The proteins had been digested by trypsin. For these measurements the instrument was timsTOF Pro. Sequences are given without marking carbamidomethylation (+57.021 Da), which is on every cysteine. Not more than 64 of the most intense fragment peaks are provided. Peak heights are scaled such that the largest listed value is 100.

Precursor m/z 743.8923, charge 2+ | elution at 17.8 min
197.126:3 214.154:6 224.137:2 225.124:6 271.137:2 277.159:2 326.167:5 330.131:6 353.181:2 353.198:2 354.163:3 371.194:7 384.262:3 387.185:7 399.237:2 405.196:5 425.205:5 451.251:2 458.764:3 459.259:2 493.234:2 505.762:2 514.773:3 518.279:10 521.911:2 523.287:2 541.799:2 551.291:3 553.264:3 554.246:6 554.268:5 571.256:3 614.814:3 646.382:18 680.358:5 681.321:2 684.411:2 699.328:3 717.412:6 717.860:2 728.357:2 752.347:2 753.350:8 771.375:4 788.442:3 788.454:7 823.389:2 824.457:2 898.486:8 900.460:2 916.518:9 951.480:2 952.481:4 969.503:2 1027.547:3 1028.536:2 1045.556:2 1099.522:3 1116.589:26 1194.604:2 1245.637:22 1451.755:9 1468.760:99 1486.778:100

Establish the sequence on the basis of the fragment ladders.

A neutral mass of 1485.770 Da follows from the precursor at m/z 743.8923 with charge 2+.

The y series goes from the C-terminus, and its starting value is water plus a proton (19.018):
y? 405.196: +386.178 = a gap, not read here
y? 518.279: +113.083 = L/I
y? 646.382: +128.103 = K
y? 717.412: +71.030 = A
y? 788.454: +71.042 = A
y? 916.518: +128.064 = Q
y? 1045.556: +129.038 = E
y? 1116.589: +71.033 = A
y? 1245.637: +129.048 = E
End of the y ladder to MH+: 241.14 = a gap that may be L/I + Q (this step gives no order)

Take a proton (1.007) as the start and read the b series from the N-terminus:
b? 371.194: +370.187 = a gap, not read here
b? 699.328: +328.134 = a gap, not read here
b? 969.503: +270.175 = a gap, not read here

Partial sequence: [241.14]EAEQAAKL[386.178]. Leu and Ile weigh the same, so both are written L.

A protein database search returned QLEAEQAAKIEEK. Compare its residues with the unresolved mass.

The gap of 241.14 is QL, calculated 241.143.
The gap of 386.178 is EEK, calculated 386.180.
Its calculated mass is 1485.767 Da, and the precursor gives 1485.770.

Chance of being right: 0.99
Fragment matches:
1486.778	parent
1116.589	y10
1245.637	y11
646.382	y5
518.279	y4
916.518	y8
898.486	y8-H2O
753.350	b7-NH3
371.194	b3
387.185	y3-H2O
788.454	y7
554.246	b5-NH3
225.124	b2-NH3
214.154	a2
717.412	y6
330.131	int EAE
405.196	y3
425.205	b4-NH3
952.481	b9-NH3
514.773	y9-NH3 2+
553.264	b5-H2O
458.764	y8 2+
699.328	b6
614.814	y11-NH3 2+
1027.547	y9-H2O
354.163	b3-NH3
384.262	int AAKI
681.321	b6-H2O
224.137	b2-H2O
951.480	b9-H2O
752.347	b7-H2O
1028.536	y9-NH3
399.237	int QAAK
969.503	b9
1045.556	y9
353.181	b3-H2O
523.287	y9 2+
1194.604	b11-NH3
541.799	b10 2+
823.389	b8-H2O